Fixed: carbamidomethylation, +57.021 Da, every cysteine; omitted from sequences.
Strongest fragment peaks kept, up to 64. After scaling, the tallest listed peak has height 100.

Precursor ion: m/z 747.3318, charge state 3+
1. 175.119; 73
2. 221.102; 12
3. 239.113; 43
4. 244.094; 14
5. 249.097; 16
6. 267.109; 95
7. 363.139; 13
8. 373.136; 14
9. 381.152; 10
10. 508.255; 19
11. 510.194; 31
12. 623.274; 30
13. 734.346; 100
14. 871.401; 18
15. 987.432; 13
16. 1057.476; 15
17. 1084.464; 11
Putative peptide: HENEISGTTDVADHPEFADR
P(correct): 99%
Modifications: none | Error: -1.9 ppm | Intensity explained: 98% | Backbone bonds with an ion: 10 of 19 | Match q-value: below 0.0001
Fragment annotation:
1. 175.119; 73 y1
2. 221.102; 12 ?
3. 239.113; 43 a2
4. 244.094; 14 EN internal
5. 249.097; 16 b2-H2O
6. 267.109; 95 b2
7. 363.139; 13 b3-H2O
8. 373.136; 14 ENE internal
9. 381.152; 10 b3
10. 508.255; 19 y4
11. 510.194; 31 b4
12. 623.274; 30 b5
13. 734.346; 100 y6
14. 871.401; 18 y7
15. 987.432; 13 y18 2+
16. 1057.476; 15 y9
17. 1084.464; 11 b10

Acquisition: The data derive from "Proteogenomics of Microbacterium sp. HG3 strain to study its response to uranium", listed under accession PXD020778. The sample originates from Microbacterium sp. Proteolytic enzyme: trypsin. What were the spectra measured on? Q Exactive HF.